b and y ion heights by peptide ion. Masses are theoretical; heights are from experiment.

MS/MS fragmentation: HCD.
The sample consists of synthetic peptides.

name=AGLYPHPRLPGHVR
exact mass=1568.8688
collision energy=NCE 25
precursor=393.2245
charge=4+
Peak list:
	129.066   600 b(2)
	175.119   400 y(1)
	242.150   300 b(3)
	356.877   2600 y(9)^3
	389.228   4600 y(10)^3
	443.583   1600 y(11)^3
	466.283   6401 y(8)^2
	481.277   200 y(12)^3
	500.285   1400 y(13)^3
	534.812   2000 y(9)^2
	565.320   100 y(5)
	583.339   10000 y(10)^2
	664.870   2400 y(11)^2

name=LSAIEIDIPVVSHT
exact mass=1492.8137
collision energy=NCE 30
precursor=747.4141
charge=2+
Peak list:
	201.123   1200 b(2)
	257.124   800 y(2)
	272.160   3799 b(3)
	344.156   2400 y(3)
	385.245   1801 b(4)
	443.225   1400 y(4)
	514.287   2800 b(5)
	627.371   500 b(6)
	639.346   10000 y(6)
	742.398   1700 b(7)
	752.430   3101 y(7)
	867.457   5801 y(8)
	980.541   6099 y(9)
	1109.584   7002 y(10)
	1222.668   1100 y(11)
	1293.705   700 y(12)
	1380.737   400 y(13)

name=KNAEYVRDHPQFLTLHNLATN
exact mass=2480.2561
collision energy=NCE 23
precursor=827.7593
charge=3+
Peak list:
	133.061   5999 y(1)
	234.108   3998 y(2)
	532.273   1999 y(5)
	557.275   3998 b(9)^2
	669.831   3998 b(11)^2
	684.867   5999 y(12)^2
	743.365   1999 b(12)^2
	753.397   1999 y(13)^2
	799.907   1999 b(13)^2
	906.973   5999 b(15)^2
	975.503   10000 b(16)^2
	976.485   3998 b(8)
	1032.524   5999 b(17)^2
	1089.066   3998 b(18)^2
	1113.544   5999 b(9)
	1120.066   3998 y(19)^2
	1124.585   5999 b(19)^2
	1175.109   1999 b(20)^2
	1177.088   5999 y(20)^2